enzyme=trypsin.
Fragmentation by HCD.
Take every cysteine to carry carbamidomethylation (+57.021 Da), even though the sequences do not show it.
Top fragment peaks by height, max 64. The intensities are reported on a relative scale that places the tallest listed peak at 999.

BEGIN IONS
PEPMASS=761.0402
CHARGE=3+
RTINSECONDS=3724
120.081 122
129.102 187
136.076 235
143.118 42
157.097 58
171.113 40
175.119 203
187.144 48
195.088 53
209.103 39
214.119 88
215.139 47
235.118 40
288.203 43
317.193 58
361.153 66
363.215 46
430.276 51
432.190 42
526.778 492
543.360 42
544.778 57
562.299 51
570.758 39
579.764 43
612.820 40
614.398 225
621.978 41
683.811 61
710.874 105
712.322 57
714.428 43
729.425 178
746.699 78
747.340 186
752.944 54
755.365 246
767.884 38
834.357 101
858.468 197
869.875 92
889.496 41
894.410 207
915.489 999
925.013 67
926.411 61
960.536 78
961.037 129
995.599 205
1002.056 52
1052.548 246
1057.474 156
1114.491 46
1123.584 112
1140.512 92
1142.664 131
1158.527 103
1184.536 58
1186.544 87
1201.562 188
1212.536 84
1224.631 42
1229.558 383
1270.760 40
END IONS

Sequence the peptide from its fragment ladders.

Precursor (3+) at m/z 761.0402: neutral mass 2280.099 Da.

The y ladder begins at 19.018 (water plus a proton) and is read from the C-terminus:
y1 175.119: +156.101 = R
y3 317.193: +142.074 = a gap consistent with A + A
y4 430.276: +113.083 = L/I
y5 543.360: +113.084 = L/I
y6 614.398: +71.038 = A
y7 729.425: +115.027 = D
y8 858.468: +129.043 = E
y9 915.489: +57.021 = G
y10 1052.548: +137.059 = H
y11 1123.584: +71.036 = A
y12 1224.631: +101.047 = T
Subtracting the last y ion from MH+: 1056.48 = a stretch that the mass alone does not identify

The b series is read from the N-terminus and starts from a proton (1.007):
b? 157.097: +156.090 = maybe R, or G + V; order not shown
b? 747.340: +590.243 = a stretch that the mass alone does not identify
b? 894.410: +147.070 = F
b? 1057.474: +163.064 = Y
b? 1158.527: +101.053 = T
b? 1229.558: +71.031 = A

Result: (156.090 Da)(590.243 Da)FYTAHGEDALL(142.074 Da)R, incomplete where a mass is shown. L stands for leucine or isoleucine, which have the same mass.

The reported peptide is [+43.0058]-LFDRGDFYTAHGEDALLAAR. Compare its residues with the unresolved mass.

[+43.0058]-L weighs 156.090, for the gap of 156.090.
FDRGD weighs 590.245, for the gap of 590.243.
AA weighs 142.074, for the gap of 142.074.
The peptide's calculated mass is 2280.092 Da.

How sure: 0.99
Interpreted peaks: 175.119 y1 | 317.193 y3 | 430.276 y4 | 543.360 y5 | 614.398 y6 | 729.425 y7 | 858.468 y8 | 915.489 y9 | 1052.548 y10 | 526.778 y10^2+ | 1123.584 y11 | 562.299 y11^2+ | 1224.631 y12 | 612.820 y12^2+ | 767.884 y14^2+ | 157.097 b1 | 747.340 b6 | 894.410 b7 | 1057.474 b8 | 1158.527 b9 | 579.764 b9^2+ | 1229.558 b10 | 683.811 b11^2+ | 712.322 b12^2+ | 834.357 b14^2+ | 869.875 b15^2+ | 926.411 b16^2+ | 1140.512 b9-H2O | 570.758 b9-H2O^2+ | 1212.536 b10-NH3 | 129.102 a1 | 1201.562 a10 | 755.365 precursor-NH3^3+ | 195.088 internal HG | 209.103 internal AH | 120.081 F immonium | 136.076 Y immonium